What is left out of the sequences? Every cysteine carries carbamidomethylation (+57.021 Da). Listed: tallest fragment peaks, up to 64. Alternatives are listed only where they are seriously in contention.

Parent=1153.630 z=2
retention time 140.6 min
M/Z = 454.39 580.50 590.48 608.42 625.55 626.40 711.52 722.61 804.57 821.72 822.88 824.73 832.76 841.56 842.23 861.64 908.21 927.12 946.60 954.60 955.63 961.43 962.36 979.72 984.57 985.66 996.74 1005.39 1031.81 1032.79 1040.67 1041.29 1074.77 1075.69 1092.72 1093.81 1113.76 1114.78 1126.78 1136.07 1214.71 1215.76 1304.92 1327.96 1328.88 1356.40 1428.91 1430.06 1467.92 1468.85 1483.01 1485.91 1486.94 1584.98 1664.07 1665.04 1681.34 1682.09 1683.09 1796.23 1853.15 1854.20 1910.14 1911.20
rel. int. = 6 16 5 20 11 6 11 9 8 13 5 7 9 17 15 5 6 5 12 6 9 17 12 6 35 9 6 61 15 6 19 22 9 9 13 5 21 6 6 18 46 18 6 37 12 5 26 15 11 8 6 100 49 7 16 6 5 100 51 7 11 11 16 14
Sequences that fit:
  ILAVGGNPVGTLTECLEQSIVK(+8), 99%
Bond coverage: 15 of 21; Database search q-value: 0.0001; From protein: Ferritin/DPS domain-containing protein (NWMN_2043, A0A0H3KI14); Neutral mass: 2305.245 Da
Peak labels: 711.52 y(6) | 824.73 y(7) +L | 984.57 y(8) +C | 1113.76 y(9) +E | 1214.71 y(10) +T | 1327.96 y(11) +L | 1428.91 y(12) +T | 1485.91 y(13) +G | 1584.98 y(14) +V | 1682.09 y(15) +P | 841.56 y(15)++ | 1796.23 y(16) +N | 1853.15 y(17) +G | 927.12 y(17)++ | 1910.14 y(18) +G | 955.63 y(18)++ | 1005.39 y(19)++ +V | 1040.67 y(20)++ +A | 625.55 b(7) | 722.61 b(8) +P | 821.72 b(9) +V | 979.72 b(11) +GT | 1092.72 b(12) +L | 1483.01 b(15) +TEC | 1467.92 y(13)-H2O | 1664.07 y(15)-H2O | 832.76 y(15)-H2O++ | 946.60 y(18)-H2O++ | 1031.81 y(20)-H2O++ | 608.42 b(7)-NH3 | 804.57 b(9)-NH3 | 861.64 b(10)-NH3 | 1074.77 b(12)-H2O | 1304.92 b(14)-H2O | 626.40 b(7) 13C | 822.88 b(9) 13C | 985.66 y(8) 13C | 1093.81 b(12) 13C | 1114.78 y(9) 13C | 1215.76 y(10) 13C | 1328.88 y(11) 13C | 1430.06 y(12) 13C | 1486.94 y(13) 13C | 1683.09 y(15) 13C | 1854.20 y(17) 13C | 1911.20 y(18) 13C

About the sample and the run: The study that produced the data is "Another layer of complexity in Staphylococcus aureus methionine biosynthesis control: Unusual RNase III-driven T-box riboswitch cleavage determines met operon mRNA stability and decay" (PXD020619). Species of origin: Staphylococcus aureus subsp. aureus str. Newman. Protease: trypsin. Fragmentation | CID. Low-resolution MS/MS; allow 0.5 m/z on fragment masses.